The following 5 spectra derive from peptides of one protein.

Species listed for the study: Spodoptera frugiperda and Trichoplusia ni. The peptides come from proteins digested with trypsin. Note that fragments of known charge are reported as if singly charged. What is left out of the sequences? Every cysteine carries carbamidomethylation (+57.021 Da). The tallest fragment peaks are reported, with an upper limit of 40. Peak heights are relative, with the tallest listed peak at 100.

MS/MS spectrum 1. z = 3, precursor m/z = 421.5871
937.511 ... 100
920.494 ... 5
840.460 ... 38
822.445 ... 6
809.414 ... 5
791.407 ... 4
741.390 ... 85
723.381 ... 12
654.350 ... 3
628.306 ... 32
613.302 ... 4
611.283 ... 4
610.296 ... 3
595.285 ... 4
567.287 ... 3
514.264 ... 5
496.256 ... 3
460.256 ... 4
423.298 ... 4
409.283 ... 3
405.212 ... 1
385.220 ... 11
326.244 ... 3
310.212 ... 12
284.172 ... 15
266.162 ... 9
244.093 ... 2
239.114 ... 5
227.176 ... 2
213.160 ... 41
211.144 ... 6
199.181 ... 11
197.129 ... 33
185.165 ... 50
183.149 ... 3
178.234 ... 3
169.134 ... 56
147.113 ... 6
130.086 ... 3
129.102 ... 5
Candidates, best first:
1) VLIPVINETHK: 99%
Fragment annotation: 147.113 = y1, 284.172 = y2, 385.220 = y3, 514.264 = y4, 628.306 = y5, 741.390 = y6, 840.460 = y7, 937.511 = y8, 213.160 = b2, 326.244 = b3, 423.298 = b4, 129.102 = y1-H2O, 130.086 = y1-NH3, 266.162 = y2-H2O, 496.256 = y4-H2O, 610.296 = y5-H2O, 611.283 = y5-NH3, 723.381 = y6-H2O, 822.445 = y7-H2O, 460.256 = y8-H2O^2+, 185.165 = a2, 169.134 = internal PV-CO, 183.149 = internal IP-CO, 197.129 = internal PV, 199.181 = internal LI-CO, 211.144 = internal IP, 227.176 = internal LI, 239.114 = internal TH, 244.093 = internal NE, 310.212 = internal IPV, 654.350 = internal PVINET

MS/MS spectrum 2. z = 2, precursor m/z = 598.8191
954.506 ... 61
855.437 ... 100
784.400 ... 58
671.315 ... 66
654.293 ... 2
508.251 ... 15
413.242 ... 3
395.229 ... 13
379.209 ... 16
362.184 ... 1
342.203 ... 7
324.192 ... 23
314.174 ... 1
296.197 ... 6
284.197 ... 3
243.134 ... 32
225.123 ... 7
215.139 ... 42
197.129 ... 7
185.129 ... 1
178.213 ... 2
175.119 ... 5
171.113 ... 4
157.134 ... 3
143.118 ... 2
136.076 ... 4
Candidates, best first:
1) ELVALYEGFR: 99%
Fragment annotation: 175.119 = y1, 379.209 = y3, 508.251 = y4, 671.315 = y5, 784.400 = y6, 855.437 = y7, 954.506 = y8, 243.134 = b2, 342.203 = b3, 413.242 = b4, 362.184 = y3-NH3, 654.293 = y5-NH3, 225.123 = b2-H2O, 324.192 = b3-H2O, 395.229 = b4-H2O, 215.139 = a2, 143.118 = internal VA-CO, 157.134 = internal AL-CO, 171.113 = internal VA, 185.129 = internal AL, 284.197 = internal LVA, 136.076 = imm. Y

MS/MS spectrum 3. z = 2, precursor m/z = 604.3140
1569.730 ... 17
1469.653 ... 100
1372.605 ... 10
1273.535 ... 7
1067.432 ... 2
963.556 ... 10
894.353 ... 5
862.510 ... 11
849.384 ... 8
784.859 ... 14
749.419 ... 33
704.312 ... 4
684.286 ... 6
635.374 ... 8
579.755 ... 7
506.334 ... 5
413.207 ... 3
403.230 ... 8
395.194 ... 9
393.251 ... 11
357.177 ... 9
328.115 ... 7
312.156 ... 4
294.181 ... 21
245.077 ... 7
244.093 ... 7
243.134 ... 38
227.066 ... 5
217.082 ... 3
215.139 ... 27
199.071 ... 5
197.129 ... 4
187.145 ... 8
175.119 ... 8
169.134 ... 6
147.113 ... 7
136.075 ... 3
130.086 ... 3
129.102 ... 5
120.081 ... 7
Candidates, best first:
1) EDTLNEIVFK: 99%
Fragment annotation: 147.113 = y1, 294.181 = y2, 393.251 = y3, 506.334 = y4, 635.374 = y5, 749.419 = y6, 862.510 = y7, 963.556 = y8, 245.077 = b2, 129.102 = y1-H2O, 130.086 = y1-NH3, 227.066 = b2-H2O, 328.115 = b3-H2O, 684.286 = b6-H2O, 217.082 = a2, 357.177 = internal LNE, 120.081 = imm. F

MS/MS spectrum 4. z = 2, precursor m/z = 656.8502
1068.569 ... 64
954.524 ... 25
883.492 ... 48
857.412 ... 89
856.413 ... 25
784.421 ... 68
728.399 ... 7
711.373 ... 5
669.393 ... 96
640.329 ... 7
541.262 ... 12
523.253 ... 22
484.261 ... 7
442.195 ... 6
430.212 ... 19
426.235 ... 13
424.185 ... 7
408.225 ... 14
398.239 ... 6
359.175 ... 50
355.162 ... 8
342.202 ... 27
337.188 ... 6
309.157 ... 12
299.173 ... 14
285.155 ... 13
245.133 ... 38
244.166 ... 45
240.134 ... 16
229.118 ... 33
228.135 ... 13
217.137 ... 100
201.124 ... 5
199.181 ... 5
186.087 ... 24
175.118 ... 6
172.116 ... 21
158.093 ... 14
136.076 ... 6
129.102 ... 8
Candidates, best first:
1) MLNAVDPAASVPK: 99%
Fragment annotation: 244.166 = y2, 669.393 = y7, 784.421 = y8, 883.492 = y9, 954.524 = y10, 1068.569 = y11, 245.133 = b2, 359.175 = b3, 430.212 = b4, 129.102 = y1-H2O, 217.137 = a2, 158.093 = internal NA-CO, 186.087 = internal NA, 228.135 = internal LN, 240.134 = internal PAA, 285.155 = internal NAV, 299.173 = internal LNA, 355.162 = internal DPAA, 398.239 = internal LNAV, 426.235 = internal PAASV

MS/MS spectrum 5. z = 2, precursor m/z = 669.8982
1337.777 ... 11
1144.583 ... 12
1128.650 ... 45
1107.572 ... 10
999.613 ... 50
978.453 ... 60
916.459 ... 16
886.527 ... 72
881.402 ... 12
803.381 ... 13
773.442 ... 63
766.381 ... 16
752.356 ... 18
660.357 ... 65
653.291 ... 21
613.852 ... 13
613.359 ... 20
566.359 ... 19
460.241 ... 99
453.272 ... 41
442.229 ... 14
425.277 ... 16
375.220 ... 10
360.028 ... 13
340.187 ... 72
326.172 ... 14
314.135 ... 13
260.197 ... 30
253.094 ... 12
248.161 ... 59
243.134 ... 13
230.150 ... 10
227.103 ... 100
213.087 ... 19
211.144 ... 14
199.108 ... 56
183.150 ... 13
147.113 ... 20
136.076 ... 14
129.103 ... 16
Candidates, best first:
1) LPEILIGEVDLK: 99%
Fragment annotation: 147.113 = y1, 260.197 = y2, 375.220 = y3, 660.357 = y6, 773.442 = y7, 886.527 = y8, 999.613 = y9, 1128.650 = y10, 613.359 = y11^2+, 211.144 = b2, 340.187 = b3, 453.272 = b4, 566.359 = b5, 129.103 = y1-H2O, 183.150 = a2, 425.277 = a4, 199.108 = internal PE-CO, 227.103 = internal PE, 243.134 = internal EI

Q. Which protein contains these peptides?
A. HEAT repeat-containing protein 1 (LOC113501109, A0A7E5WB88, Trichoplusia ni).